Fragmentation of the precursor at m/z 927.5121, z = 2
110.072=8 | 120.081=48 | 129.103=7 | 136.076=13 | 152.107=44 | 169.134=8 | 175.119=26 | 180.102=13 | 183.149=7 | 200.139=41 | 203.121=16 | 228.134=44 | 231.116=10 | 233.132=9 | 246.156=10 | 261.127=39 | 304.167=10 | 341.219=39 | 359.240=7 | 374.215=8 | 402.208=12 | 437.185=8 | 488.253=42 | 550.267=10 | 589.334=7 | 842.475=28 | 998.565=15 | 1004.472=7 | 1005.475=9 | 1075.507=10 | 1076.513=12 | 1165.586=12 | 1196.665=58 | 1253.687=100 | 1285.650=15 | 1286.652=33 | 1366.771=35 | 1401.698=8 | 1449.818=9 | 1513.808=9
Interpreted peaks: y1 = 175.119, y2 = 246.156, y3 = 359.240, y5 = 589.334, y7 = 842.475, y9 = 998.565, y11 = 1196.665, y12 = 1253.687, y13 = 1366.771, y14 = 1513.808, b2 = 228.134, b3 = 341.219, b4 = 488.253, a2 = 200.139, internal-LM[Oxidation]-CO = 233.132, internal-LM[Oxidation] = 261.127
Sequence: NILM[Oxidation]IGPTGVGK[Crotonyl]TEIAR (secure, 99%)
Modifications: oxidation on M4 and crotonylation on K12; Elemental formula: C81H140N22O25S; Monoisotopic mass: 1853.0081 Da; Mass error: +0.9 ppm; Bonds covered: 11 of 16; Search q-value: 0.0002; Source protein: ATP-dependent protease ATPase subunit HslU (hslU, P0A6H6); Protein's organism: Escherichia coli; Precursor neutral mass: 1853.010 Da; Order not shown by the fragments: N1-I2, P7-T8, G9-V10, G11-K12, T13-E14

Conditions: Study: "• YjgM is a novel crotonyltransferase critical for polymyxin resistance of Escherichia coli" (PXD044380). Species of origin: Escherichia coli. Whole-cell protein digested with trypsin; crotonyl-lysine peptides enriched with anti-crotonyl resin; nanoLC on a 15 cm C18 column with a 40 min gradient; NSI Q Exactive Plus MS/MS. Proteolytic enzyme: trypsin. Method used for fragmentation: HCD.